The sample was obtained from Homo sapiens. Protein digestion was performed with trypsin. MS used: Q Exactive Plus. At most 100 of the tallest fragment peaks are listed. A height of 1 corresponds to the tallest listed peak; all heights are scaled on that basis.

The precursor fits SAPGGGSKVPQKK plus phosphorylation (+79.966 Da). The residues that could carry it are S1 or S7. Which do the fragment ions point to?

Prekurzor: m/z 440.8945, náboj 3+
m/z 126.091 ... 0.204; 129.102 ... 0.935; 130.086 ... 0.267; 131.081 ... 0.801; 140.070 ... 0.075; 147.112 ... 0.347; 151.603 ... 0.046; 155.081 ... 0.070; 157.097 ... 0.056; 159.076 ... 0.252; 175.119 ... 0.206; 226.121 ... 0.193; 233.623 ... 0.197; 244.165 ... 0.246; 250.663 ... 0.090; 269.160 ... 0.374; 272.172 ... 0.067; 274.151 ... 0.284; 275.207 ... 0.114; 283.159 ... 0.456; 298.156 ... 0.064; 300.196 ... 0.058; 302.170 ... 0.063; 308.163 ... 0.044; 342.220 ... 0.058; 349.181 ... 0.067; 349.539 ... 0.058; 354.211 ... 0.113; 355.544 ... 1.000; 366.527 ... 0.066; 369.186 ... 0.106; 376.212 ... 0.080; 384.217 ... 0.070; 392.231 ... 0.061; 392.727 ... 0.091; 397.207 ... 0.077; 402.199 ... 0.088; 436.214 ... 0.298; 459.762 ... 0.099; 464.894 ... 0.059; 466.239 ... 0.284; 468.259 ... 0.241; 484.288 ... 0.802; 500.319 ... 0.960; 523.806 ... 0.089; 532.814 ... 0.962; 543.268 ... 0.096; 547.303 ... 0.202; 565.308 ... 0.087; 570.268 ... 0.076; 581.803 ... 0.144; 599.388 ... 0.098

For b2 at 159.076 and y11++ at 581.803, S7 gives a match and placement on S1 gives none. The modification is located at S7, i.e. SAPGGGS(ph)KVPQKK.

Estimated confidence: 99%
Annotation: {"532.81": "y11-H3PO4++", "500.32": "y4", "129.10": "y1-H2O", "484.29": "y10-H3PO4++", "131.08": "a2", "147.11": "y1", "130.09": "y1-NH3", "159.08": "b2", "581.80": "y11++", "275.21": "y2", "354.21": "PQK internal", "599.39": "y5", "250.66": "y4++", "155.08": "PG internal", "300.20": "y5++"}